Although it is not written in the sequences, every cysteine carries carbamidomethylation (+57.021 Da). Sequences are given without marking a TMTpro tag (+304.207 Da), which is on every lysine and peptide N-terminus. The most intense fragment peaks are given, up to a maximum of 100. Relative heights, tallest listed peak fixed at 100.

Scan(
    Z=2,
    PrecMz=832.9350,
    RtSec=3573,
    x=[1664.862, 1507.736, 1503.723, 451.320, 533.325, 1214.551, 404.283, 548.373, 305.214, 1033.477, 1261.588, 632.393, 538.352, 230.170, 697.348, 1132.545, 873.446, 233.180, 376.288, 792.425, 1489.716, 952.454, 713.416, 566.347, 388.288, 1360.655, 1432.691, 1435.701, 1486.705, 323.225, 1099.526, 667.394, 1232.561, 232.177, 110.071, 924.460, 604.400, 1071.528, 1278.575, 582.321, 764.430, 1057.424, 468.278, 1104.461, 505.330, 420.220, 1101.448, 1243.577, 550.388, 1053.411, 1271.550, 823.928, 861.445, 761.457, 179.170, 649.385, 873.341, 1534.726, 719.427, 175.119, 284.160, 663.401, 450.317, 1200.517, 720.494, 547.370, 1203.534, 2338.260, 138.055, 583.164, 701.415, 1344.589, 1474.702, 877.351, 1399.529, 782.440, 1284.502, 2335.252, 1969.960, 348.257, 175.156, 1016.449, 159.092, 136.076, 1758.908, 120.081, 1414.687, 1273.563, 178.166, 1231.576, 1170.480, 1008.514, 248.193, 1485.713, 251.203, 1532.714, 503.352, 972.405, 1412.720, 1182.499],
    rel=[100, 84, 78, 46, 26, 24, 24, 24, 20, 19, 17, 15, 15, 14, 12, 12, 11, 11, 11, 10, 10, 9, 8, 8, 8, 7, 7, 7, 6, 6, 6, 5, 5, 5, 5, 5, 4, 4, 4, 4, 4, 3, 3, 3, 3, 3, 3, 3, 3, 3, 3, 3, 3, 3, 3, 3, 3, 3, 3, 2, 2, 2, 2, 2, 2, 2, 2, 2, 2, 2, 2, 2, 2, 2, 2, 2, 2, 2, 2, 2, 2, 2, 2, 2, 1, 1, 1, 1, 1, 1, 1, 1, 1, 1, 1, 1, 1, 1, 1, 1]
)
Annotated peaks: [(451.32, "y1"), (566.35, "y2"), (713.42, "y3"), (873.45, "y4"), (1033.48, "y5"), (1132.55, "y6"), (1261.59, "y7"), (404.28, "b1"), (533.33, "b2"), (632.39, "b3"), (792.43, "b4"), (952.45, "b5"), (1099.53, "b6"), (1214.55, "b7"), (1016.45, "y5-NH3"), (1243.58, "y7-H2O"), (376.29, "a1"), (505.33, "a2"), (604.40, "a3"), (764.43, "a4"), (924.46, "a5"), (1071.53, "a6"), (823.93, "parent-H2O++"), (1664.86, "parent"), (583.16, "int(CCFD)"), (120.08, "imm. F"), (305.21, "intact tag")]
Assignment: VEVCCFDK, 99%
Modifications: only the fixed ones
Elemental formula: C60[13C]14H119N13[15N]4O21S2
Matched intensity: 48%

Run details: The sample originates from Rattus norvegicus. Experimental condition: material: hippocampus; time: aged (70 weeks old at start); tmt mix: ethanol gavage and water gavage rats; fraction: 1. For digestion, trypsin was used. The spectra were recorded on Q Exactive HF.